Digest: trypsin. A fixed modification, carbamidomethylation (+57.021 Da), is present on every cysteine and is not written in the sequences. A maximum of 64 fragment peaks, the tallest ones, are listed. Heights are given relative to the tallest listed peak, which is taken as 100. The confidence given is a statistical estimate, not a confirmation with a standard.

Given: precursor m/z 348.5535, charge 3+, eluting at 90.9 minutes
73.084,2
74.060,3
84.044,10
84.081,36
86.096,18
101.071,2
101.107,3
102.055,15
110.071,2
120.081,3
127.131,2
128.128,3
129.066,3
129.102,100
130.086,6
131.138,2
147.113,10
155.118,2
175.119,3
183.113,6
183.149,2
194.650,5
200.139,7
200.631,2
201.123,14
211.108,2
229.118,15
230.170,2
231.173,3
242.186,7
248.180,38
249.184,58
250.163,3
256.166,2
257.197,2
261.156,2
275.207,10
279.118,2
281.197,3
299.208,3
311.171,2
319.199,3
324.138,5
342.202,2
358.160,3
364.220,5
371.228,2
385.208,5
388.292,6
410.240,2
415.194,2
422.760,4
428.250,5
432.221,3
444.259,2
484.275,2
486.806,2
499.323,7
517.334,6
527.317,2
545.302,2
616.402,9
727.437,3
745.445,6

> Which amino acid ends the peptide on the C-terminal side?
Lysine, K.

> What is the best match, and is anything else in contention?
AKVEVELKK
Assignment confidence: 0.99

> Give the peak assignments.
y1-H2O 129.102, K-NH3 immonium 84.081, L/I immonium 86.096, E immonium 102.055, y2 275.207, y1 147.113, E-H2O immonium 84.044, y5 616.402, b2 200.139, y4-H2O 499.323, y3 388.292, y6 745.445, y4 517.334, y1-NH3 130.086, b2-NH3 183.113, b4 428.250, y3(2+) 194.650, y6-H2O(2+) 364.220, y7(2+) 422.760, b3 299.208, internal EVE 358.160, b3-H2O 281.197, y4-H2O(2+) 250.163, y1(2+) 74.060, y6-H2O 727.437, K immonium 101.107, y2-H2O 257.197, b4-H2O 410.240, internal VEL 342.202, internal ELK 371.228, b5 527.317, y8(2+) 486.806